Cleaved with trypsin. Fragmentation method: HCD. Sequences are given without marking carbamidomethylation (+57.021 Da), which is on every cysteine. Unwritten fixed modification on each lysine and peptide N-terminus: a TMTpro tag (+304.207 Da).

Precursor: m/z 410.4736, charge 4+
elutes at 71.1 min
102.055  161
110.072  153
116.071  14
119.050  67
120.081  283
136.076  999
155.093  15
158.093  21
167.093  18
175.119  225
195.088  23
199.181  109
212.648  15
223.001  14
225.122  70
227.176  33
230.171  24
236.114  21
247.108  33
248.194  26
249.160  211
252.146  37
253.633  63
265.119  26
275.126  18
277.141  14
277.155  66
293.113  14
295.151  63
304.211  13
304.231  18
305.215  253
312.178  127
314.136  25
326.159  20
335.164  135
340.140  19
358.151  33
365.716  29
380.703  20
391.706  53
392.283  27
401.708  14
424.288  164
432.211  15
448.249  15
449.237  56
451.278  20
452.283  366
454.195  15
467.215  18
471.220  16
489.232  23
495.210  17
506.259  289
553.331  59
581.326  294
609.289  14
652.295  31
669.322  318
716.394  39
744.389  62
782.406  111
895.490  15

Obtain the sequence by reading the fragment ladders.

Charge 4+ and m/z 410.4736 put the neutral mass of the precursor at 1637.865 Da.

Series: y; read from: C-terminus; start: water plus a proton (19.018):
y1 175.119: +156.101 = R
y2 312.178: +137.059 = H
y3 449.237: +137.059 = H
y4 506.259: +57.022 = G
y5 669.322: +163.063 = Y
y6 782.406: +113.084 = L/I
y7 895.490: +113.084 = L/I
How far from the last y ion to MH+? 743.38 = a gap (residues unknown)

b series (read from the N-terminus; start 1.007, a proton):
b1 452.283: +451.276 = F with the terminal +304.21
b2 581.326: +129.043 = E
b3 744.389: +163.063 = Y

The matched peptide is FEYLLYGHHR, calculated mass 1637.864 Da. The steps do not tell L from I, so the letters chosen there are not shown by the ladders.

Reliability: 99%
Labelled peaks: 175.119 [y1], 312.178 [y2], 449.237 [y3], 225.122 [y3^2], 506.259 [y4], 253.633 [y4^2], 669.322 [y5], 335.164 [y5^2], 782.406 [y6], 391.706 [y6^2], 895.490 [y7], 448.249 [y7^2], 452.283 [b1], 581.326 [b2], 744.389 [b3], 158.093 [y1-17], 295.151 [y2-17], 432.211 [y3-17], 489.232 [y4-17], 652.295 [y5-17], 424.288 [a1], 553.331 [a2], 716.394 [a3], 167.093 [internal GH-28], 195.088 [internal GH], 199.181 [internal LL-28], 227.176 [internal LL], 249.160 [internal YL-28], 265.119 [internal EY-28], 275.126 [internal HH], 277.155 [internal YL], 293.113 [internal EY], 358.151 [internal YGH], 495.210 [internal YGHH], 102.055 [E immonium], 110.072 [H immonium], 120.081 [F immonium], 136.076 [Y immonium], 305.215 [tag ion]